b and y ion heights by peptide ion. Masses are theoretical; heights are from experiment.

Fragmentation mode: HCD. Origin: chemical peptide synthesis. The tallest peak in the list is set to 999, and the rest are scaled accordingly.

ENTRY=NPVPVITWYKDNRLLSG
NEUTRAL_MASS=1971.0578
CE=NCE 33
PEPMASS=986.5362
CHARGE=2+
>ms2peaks
(212.103, 400) "b_2"
(311.171, 629) "b_3"
(659.383, 380) "y_6"
(676.852, 40) "y_11++"
(733.394, 60) "y_12++"
(774.410, 100) "y_7"
(831.454, 280) "y_14++"
(880.988, 40) "y_15++"
(902.505, 80) "y_8"
(1065.569, 150) "y_9"
(1251.648, 150) "y_10"
(1352.696, 270) "y_11"
(1465.780, 140) "y_12"
(1564.848, 120) "y_13"
(1661.901, 999) "y_14"
(1760.969, 30) "y_15"
//

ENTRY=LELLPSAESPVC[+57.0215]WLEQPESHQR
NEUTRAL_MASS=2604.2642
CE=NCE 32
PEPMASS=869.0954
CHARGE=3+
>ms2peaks
(175.119, 60) "y_1"
(243.134, 999) "b_2"
(303.178, 50) "y_2"
(356.218, 589) "b_3"
(377.186, 30) "y_6++"
(440.236, 40) "y_3"
(469.302, 30) "b_4"
(527.268, 90) "y_4"
(656.311, 30) "y_5"
(735.333, 30) "y_11++"
(753.364, 390) "y_6"
(833.394, 80) "y_13++"
(876.910, 60) "y_14++"
(881.422, 140) "y_7"
(941.431, 20) "y_15++"
(976.950, 30) "y_16++"
(1010.465, 150) "y_8"
(1020.466, 40) "y_17++"
(1068.992, 300) "y_18++"
(1123.549, 90) "y_9"
(1125.534, 30) "y_19++"
(1309.628, 60) "y_10"
(1469.659, 70) "y_11"
(1568.727, 10) "y_12"
(1665.780, 80) "y_13"
(1752.812, 20) "y_14"
//

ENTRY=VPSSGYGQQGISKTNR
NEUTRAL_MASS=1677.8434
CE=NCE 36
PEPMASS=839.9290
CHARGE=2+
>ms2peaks
(175.119, 130) "y_1"
(197.128, 110) "b_2"
(284.160, 100) "b_3"
(390.210, 170) "y_3"
(605.337, 579) "y_5"
(654.836, 90) "y_12++"
(698.352, 100) "y_13++"
(741.868, 120) "y_14++"
(775.442, 619) "y_7"
(790.395, 829) "y_15++"
(903.501, 400) "y_8"
(1031.559, 300) "y_9"
(1088.581, 999) "y_10"
(1251.644, 140) "y_11"
(1308.666, 260) "y_12"
(1482.729, 450) "y_14"
//

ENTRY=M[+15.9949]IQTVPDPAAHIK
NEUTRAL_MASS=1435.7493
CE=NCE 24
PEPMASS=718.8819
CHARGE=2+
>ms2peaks
(261.127, 120) "b_2"
(389.185, 140) "b_3"
(397.256, 30) "y_3"
(424.735, 20) "y_8++"
(490.233, 110) "b_4"
(588.822, 60) "y_11++"
(589.301, 110) "b_5"
(636.383, 200) "y_6"
(801.381, 20) "b_7"
(848.462, 999) "y_8"
(947.531, 100) "y_9"
(1048.579, 170) "y_10"
(1176.637, 130) "y_11"
//

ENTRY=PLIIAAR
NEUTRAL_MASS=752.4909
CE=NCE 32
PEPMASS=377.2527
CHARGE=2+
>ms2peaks
(175.119, 300) "y_1"
(211.144, 400) "b_2"
(246.156, 40) "y_2"
(317.193, 170) "y_3"
(324.228, 40) "b_3"
(430.277, 539) "y_4"
(543.361, 999) "y_5"
(656.445, 569) "y_6"
//

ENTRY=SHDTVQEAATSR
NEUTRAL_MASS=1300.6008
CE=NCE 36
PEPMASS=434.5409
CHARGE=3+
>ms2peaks
(175.119, 320) "y_1"
(225.098, 569) "b_2"
(262.151, 170) "y_2"
(340.125, 400) "b_3"
(363.199, 360) "y_3"
(434.236, 999) "y_4"
(441.173, 519) "b_4"
(505.273, 509) "y_5"
(539.262, 20) "y_10++"
(540.241, 240) "b_5"
(634.315, 340) "y_6"
(668.300, 110) "b_6"
(762.374, 30) "y_7"
(797.342, 50) "b_7"
//